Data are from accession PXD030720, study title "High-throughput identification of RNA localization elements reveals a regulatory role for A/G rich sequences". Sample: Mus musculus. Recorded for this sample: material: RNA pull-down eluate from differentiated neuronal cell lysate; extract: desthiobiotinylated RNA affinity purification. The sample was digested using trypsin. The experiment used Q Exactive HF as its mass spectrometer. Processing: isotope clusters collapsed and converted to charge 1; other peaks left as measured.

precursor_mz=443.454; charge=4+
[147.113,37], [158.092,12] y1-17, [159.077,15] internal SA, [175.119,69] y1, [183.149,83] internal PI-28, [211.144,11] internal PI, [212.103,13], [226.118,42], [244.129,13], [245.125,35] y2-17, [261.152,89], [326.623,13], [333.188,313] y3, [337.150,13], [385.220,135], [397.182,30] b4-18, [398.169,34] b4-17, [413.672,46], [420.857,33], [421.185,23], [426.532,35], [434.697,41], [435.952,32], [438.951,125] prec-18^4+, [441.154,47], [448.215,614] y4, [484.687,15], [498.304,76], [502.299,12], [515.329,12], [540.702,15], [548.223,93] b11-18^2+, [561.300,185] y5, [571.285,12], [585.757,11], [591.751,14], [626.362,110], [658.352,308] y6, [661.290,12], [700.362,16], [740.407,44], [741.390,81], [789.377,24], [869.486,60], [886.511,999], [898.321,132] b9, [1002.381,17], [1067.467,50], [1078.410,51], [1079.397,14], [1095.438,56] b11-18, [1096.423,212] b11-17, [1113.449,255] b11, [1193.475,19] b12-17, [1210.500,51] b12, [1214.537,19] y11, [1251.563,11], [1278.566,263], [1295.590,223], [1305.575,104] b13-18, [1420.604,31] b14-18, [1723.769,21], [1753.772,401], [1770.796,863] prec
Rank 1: QQSAAASTDSKPIDASR, carrying a calcium ion in place of two protons (+37.947 Da) at an undetermined site
Match confidence: possible, 40%